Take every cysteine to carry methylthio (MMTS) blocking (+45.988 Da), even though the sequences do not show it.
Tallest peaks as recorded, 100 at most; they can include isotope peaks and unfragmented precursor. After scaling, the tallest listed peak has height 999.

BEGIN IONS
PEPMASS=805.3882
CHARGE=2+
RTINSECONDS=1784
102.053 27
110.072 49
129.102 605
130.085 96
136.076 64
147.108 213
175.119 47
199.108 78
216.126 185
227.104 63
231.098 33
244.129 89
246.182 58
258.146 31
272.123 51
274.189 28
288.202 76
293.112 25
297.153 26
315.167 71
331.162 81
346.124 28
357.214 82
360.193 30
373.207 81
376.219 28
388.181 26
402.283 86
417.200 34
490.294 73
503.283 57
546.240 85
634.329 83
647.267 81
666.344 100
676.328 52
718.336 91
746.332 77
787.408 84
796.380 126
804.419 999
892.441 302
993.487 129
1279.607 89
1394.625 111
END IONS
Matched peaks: 246.18 y2, 503.28 y4, 666.34 y5, 892.44 y7, 993.49 y8, 1279.61 y11, 1394.63 y12, 331.16 b3, 388.18 b4, 718.34 b7, 129.10 y1-H2O, 130.09 y1-NH3, 357.21 y3-NH3, 199.11 b2-NH3, 796.38 prec-H2O++, 647.27 internal PEYEQ, 746.33 internal PEYEQV, 136.08 imm Y
Best match: SKDGTQTPEYEQVK - very strong
Modifications: none
Calculated mass: 1608.7631 Da
Precursor mass error: -0.8 ppm
Bond coverage: 8 of 13
Protein's organism: Campylobacter jejuni
Neutral mass: 1608.762 Da
Order not fixed by the main ion series: S1-K2, T5-Q6, P8-E9, E11-Q12, V13-K14

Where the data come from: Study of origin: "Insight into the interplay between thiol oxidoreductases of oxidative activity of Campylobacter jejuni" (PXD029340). Derived from Campylobacter jejuni subsp. jejuni 81116. Periplasmic extracts (TSE osmotic shock), TCA precipitation, TCEP reduction, MMTS blocking, trypsin digestion, Oasis SPE; nanoAcquity UPLC BEH C18 (160 min ACN gradient) coupled to Q Exactive; pooled samples also measured in three m/z ranges. Experimental condition: strain: 81116; genome: CP000814; material: cells; extract: periplasmic proteins (osmotic shock, TCA precipitation); medium: BHI with 5% fetal bovine serum; time: 16-18 h; setting: microaerobic, 37 °C. Protease for the digest: trypsin. The mass spectrometer used for acquisition was Q Exactive.